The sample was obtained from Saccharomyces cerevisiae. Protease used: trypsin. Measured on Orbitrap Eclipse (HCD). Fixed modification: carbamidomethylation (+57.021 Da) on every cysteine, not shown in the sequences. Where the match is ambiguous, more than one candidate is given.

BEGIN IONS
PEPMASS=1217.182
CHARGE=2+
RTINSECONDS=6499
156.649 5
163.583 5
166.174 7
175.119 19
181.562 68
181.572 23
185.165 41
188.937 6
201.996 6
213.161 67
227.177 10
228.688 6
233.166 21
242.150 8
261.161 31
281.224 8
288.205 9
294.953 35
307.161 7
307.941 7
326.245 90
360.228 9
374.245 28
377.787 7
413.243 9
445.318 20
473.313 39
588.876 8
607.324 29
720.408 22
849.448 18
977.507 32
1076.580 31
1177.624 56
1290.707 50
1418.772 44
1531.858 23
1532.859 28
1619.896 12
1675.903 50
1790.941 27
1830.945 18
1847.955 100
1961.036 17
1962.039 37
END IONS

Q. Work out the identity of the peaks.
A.
175.119: y1+ +R
288.205: y2+ +I
607.324: y5+ +STM
720.408: y6+ +I
849.448: y7+ +E
977.507: y8+ +Q
1076.580: y9+ +V
1177.624: y10+ +T
1290.707: y11+ +L
1418.772: y12+ +Q
1531.858: y13+ +L
1675.903: y15+ +GS
1790.941: y16+ +D
1847.955: y17+ +G
1961.036: y18+ +I
213.161: b2+ +VI
326.245: b3+ +L
473.313: b4+ +F
1830.945: y17-NH3+
185.165: a2+
445.318: a4+
227.177: int(IL)
233.166: int(LF-CO)
242.150: int(LQ)
261.161: int(LF)
374.245: int(ILF)
1532.859: y13+ isotope
1962.039: y18+ isotope

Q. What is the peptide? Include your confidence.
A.
1. VILFIGDGSLQLTVQEISTMIR: very high

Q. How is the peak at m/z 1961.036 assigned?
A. The peak at m/z 1961.036 is assigned to y18+, which represents the last 18 residues (IGDGSLQLTVQEISTMIR), charge 1+.

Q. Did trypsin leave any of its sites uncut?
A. None were missed.

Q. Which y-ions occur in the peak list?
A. y1, y2, y5, y6, y7, y8, y9, y10, y11, y12, y13, y15, y16, y17 and y18.

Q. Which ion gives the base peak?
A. The ion y17+ gives the peak at m/z 1847.955; it corresponds to the last 17 residues (GDGSLQLTVQEISTMIR), charge 1+.